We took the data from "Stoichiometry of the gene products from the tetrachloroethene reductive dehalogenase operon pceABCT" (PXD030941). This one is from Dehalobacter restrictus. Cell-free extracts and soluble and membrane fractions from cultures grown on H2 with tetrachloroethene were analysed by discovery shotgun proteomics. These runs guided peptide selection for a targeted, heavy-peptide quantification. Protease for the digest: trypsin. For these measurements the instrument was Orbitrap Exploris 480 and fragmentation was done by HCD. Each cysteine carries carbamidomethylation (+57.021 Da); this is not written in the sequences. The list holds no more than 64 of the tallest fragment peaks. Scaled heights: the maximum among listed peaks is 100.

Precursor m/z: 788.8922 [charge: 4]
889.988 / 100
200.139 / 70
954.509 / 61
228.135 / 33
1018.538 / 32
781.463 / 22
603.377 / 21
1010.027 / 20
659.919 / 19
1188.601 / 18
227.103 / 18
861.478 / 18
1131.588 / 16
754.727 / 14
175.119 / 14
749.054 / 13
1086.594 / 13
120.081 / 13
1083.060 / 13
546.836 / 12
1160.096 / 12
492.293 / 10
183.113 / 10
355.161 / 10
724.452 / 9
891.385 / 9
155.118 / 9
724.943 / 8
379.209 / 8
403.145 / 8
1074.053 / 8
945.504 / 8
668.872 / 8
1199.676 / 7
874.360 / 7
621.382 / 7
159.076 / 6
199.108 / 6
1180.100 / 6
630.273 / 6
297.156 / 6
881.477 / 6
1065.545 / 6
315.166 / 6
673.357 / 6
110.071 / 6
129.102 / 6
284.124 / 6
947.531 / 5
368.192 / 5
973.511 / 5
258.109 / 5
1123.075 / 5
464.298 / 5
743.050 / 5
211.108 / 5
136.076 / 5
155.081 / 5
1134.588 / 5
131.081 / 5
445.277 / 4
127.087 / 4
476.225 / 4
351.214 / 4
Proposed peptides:
- NLSAEDFGGPEQEGCNEILTLTRPHIVR	high, 99%
Modified residues: only the fixed ones
Elemental formula: C134H214N40O46S
Theoretical neutral mass: 3151.5357 Da
Bonds covered: 17 of 27
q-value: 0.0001
Protein match: Methionine synthase (metH, A0A857DLU9)
Protein's organism: Dehalobacter restrictus
Order not fixed by the main ion series: N1-L2, A4-D6, N16-E17, T20-R23, P24-V27
Interpreted peaks: y15^2+ (889.988), a2 (200.139), y16^2+ (954.509), b2 (228.135), y17^2+ (1018.538), y13^2+ (781.463), y10^2+ (603.377), y17-NH3^2+ (1010.027), y11^2+ (659.919), y21^2+ (1188.601), int PE (227.103), y14^2+ (861.478), y19^2+ (1131.588), y19^3+ (754.727), y1 (175.119), F immonium (120.081), y18^2+ (1083.060), y9^2+ (546.836), y20^2+ (1160.096), int PEQ (355.161), b9 (891.385), int SAED (403.145), y18-H2O^2+ (1074.053), y16-H2O^2+ (945.504), b9-NH3 (874.360), y5 (621.382), int SA (159.076), int PE-CO (199.108), y21-NH3^2+ (1180.100), b6 (630.273), b3-H2O (297.156), y15-NH3^2+ (881.477), b3 (315.166), H immonium (110.071), int GPE (284.124), b4-H2O (368.192), int EQ (258.109), y19-NH3^2+ (1123.075), b2-NH3 (211.108), int GP (155.081), int SA-CO (131.081), int GP-CO (127.087)
Probable second peptide in the scan: LGAHIINDIWGLQK, 2+, precursor 789.44. Ions: b4 (379.209), y4 (445.277), b5 (492.293), b9 (947.531), y8 (973.511), y9 (1086.594), y10 (1199.676)